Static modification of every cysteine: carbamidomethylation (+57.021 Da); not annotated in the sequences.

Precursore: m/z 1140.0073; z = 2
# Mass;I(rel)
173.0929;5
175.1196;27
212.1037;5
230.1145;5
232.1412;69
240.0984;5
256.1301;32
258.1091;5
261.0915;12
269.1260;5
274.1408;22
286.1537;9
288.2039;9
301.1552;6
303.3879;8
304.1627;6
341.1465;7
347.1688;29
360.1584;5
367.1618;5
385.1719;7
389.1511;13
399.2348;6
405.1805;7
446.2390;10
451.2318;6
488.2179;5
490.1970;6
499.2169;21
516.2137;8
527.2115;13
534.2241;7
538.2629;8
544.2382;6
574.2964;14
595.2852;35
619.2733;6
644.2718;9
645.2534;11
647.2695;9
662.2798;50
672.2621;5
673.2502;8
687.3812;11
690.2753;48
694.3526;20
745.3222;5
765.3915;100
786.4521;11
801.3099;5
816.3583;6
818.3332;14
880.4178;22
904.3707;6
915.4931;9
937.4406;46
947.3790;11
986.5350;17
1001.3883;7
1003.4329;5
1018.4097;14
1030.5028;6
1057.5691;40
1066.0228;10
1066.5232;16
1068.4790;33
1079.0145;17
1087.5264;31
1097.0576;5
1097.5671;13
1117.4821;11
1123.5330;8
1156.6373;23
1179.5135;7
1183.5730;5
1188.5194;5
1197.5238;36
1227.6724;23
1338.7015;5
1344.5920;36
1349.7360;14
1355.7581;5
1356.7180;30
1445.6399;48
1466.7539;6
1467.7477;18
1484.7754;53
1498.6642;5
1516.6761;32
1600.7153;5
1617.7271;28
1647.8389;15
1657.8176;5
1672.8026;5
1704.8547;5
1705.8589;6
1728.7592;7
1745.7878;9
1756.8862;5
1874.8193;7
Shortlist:
- SSVMEQTATFEMGDAVGSFER	99%
Mods: none; Elemental formula: C95H147N25O36S2; Calculated monoisotopic mass: 2277.9882 Da; Explained intensity: 49%
Annotated peaks:
173.0929,int. TA
175.1196,y1
212.1037,int. QT-H2O
230.1145,int. QT
240.0984,int. EQ-H2O
256.1301,b3-H2O
258.1091,int. EQ
261.0915,int. ME
274.1408,b3
286.1537,y2-H2O
304.1627,y2
360.1584,int. VME
389.1511,int. MEQ
405.1805,b4
451.2318,y3
488.2179,int. VMEQ
490.1970,int. MEQT
516.2137,b5-H2O
534.2241,b5
538.2629,y4
595.2852,y5
644.2718,b6-H2O
645.2534,b6-NH3
662.2798,b6
694.3526,y6
745.3222,b7-H2O
765.3915,y7
816.3583,b8-H2O
880.4178,y8
937.4406,y9
1003.4329,y18++
1068.4790,y10
1179.5135,y11-H2O
1197.5238,y11
1344.5920,y12
1445.6399,y13
1498.6642,y14-H2O
1516.6761,y14
1617.7271,y15
1728.7592,y16-NH3
1745.7878,y16
1874.8193,y17

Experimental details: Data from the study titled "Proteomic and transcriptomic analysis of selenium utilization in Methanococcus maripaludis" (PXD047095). Sample species: Methanococcus maripaludis. Conditions of this sample: strain: JJ (DSM 2067); genome: CP026606; material: cells; medium: McSe medium. Proteins were digested with trypsin. These are HCD spectra acquired on Q Exactive.